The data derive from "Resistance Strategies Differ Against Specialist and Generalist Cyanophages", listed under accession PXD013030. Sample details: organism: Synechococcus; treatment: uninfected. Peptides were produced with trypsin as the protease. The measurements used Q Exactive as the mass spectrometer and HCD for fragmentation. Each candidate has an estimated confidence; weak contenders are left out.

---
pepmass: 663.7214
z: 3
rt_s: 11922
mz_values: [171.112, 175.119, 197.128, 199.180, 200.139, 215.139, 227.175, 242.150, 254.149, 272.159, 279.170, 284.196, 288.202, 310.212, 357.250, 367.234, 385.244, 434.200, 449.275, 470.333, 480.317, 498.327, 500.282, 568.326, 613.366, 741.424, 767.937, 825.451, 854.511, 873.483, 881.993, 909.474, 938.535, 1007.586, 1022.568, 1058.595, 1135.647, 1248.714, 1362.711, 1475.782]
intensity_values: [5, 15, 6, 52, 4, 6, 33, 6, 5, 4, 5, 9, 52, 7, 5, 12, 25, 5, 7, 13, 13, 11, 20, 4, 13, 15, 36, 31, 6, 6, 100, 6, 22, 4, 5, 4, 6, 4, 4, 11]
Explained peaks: 175.119 = y1; 288.202 = y2; 500.282 = y4; 613.366 = y5; 741.424 = y6; 854.511 = y7; 767.937 = y13^2; 825.451 = y14^2; 881.993 = y15^2; 938.535 = y16^2; 227.175 = b2; 1007.586 = b9; 1135.647 = b10; 568.326 = b10^2; 873.483 = y15-NH3^2; 199.180 = a2; 242.150 = internal QL
Top hit: ILLDGRPIEQLQLPDLR 0.99
Precursor mass error: +0.3 ppm; Matched intensity: 70%; Cleavages seen: 11 of 16; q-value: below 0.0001; Measured neutral mass: 1988.142 Da